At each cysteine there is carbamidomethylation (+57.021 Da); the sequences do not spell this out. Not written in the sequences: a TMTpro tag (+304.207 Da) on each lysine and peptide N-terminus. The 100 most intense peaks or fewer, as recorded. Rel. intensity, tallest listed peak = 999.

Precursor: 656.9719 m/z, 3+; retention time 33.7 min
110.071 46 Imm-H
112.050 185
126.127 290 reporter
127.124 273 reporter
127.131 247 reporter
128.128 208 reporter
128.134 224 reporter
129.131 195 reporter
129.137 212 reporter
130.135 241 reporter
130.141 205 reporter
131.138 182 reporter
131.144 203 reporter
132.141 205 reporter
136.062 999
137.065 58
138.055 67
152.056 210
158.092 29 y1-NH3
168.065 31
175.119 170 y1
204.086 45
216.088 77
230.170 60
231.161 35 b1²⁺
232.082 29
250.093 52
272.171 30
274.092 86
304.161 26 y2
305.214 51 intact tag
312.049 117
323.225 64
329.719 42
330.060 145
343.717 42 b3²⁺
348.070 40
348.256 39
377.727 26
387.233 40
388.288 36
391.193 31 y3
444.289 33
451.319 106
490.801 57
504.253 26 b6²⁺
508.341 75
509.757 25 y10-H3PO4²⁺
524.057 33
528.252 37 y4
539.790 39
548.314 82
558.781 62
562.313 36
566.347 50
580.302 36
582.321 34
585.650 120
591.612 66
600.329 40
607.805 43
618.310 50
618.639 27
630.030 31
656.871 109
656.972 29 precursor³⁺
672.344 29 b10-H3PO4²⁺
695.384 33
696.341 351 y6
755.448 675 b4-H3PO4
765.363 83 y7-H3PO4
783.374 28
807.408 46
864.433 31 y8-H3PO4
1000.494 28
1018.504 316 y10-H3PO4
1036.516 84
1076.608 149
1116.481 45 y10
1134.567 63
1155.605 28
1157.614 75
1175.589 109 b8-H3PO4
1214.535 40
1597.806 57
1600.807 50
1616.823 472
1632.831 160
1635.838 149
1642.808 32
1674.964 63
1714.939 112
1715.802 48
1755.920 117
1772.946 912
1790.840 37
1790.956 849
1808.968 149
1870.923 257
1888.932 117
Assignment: RPQS(+79.97)PGVS(+79.97)PAHSER (confidence 0.99)
Modifications: phosphorylation on S4 and phosphorylation on S8
Calculated mass: 1967.8940 Da
Precursor mass error: -0.1 ppm
Backbone bonds with an ion: 9 of 13
Protein: Msx2-interacting protein (Spen, Q62504)
Position in protein: 755-768
Observed mass: 1967.894 Da

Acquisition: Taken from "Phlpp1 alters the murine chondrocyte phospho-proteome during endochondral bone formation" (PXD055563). The sample derives from Mus musculus. Sample details: material: chondrocytes; extract: phosphopeptide enriched (Fe-NTA); fraction: 06. Proteolysis was carried out with trypsin. Spectra from Orbitrap Fusion Lumos.